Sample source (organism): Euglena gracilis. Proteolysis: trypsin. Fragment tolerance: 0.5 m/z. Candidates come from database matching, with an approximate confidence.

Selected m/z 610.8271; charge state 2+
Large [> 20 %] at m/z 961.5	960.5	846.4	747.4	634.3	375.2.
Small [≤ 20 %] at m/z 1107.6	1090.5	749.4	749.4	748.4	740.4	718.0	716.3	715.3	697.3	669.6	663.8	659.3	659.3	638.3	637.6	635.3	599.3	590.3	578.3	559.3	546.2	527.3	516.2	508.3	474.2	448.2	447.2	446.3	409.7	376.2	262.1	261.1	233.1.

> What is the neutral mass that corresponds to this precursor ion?
In daltons, 1219.640, from (m/z − 1.00728) × 2.

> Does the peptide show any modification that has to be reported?
No modification to report.

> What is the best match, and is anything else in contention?
IFNVLGESVDK
Estimated confidence: secure, 99%
Close rivals: none in contention

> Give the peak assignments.
- 634.3: y6
- 960.5: y9
- 747.4: y7
- 846.4: y8
- 375.2: b3
- 961.5: y9 M+1
- 748.4: y7 M+1
- 448.2: y4
- 635.3: y6 M+1
- 474.2: b4
- 233.1: a2
- 446.3: a4
- 261.1: b2
- 262.1: y2
- 559.3: a5 or y5-H2O
- 1107.6: y10
- 1090.5: y10-NH3

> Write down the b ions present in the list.
b2, b3 and b4.

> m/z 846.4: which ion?
m/z 846.4 represents y8, namely the last 8 residues (VLGESVDK), charge 1+.